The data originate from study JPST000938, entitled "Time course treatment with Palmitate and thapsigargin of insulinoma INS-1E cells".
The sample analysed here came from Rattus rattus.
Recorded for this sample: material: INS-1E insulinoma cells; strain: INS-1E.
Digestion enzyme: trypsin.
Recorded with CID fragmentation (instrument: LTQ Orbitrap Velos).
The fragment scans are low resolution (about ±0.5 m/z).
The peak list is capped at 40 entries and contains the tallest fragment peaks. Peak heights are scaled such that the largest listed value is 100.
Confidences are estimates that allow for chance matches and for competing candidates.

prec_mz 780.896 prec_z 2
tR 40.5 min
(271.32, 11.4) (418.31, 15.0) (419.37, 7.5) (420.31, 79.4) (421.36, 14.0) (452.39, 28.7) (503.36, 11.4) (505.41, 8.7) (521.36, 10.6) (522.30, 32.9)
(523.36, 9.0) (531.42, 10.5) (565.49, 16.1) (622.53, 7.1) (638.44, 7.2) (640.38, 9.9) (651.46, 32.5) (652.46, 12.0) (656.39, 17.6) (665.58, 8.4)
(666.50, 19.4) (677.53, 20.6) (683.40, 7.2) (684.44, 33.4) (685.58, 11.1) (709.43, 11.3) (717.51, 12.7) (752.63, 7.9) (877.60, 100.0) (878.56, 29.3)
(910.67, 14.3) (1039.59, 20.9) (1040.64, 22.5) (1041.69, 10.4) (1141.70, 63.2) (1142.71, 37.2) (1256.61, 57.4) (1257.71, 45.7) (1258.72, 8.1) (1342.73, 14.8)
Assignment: [+304.2054]-DTYPEEYALR
ID confidence: 0.99
Next best: n/a
Modifications: an iTRAQ 8-plex tag on the N-terminus; Elemental formula: C63[13C]7H105N16[15N]O23; Calculated mass: 1559.7774 Da; Matched intensity: 67%; Cleavages seen: 5 of 9; Residues the ladder does not order: P4-E5, Y7-R10
Peaks accounted for:
877.60 → y7
420.31 → b1
1141.70 → y9
1142.71 → y9 13C
684.44 → b3
522.30 → y4
651.46 → y5
878.56 → y7 13C
1040.64 → y8
1039.59 → b6
666.50 → b3-H2O
656.39 → a3
910.67 → b5
421.36 → b1 13C
652.46 → y5 13C
271.32 → y2-NH3
503.36 → b2-H2O
685.58 → b3 13C
521.36 → b2
1041.69 → y8 13C
523.36 → y4 13C
505.41 → y4-NH3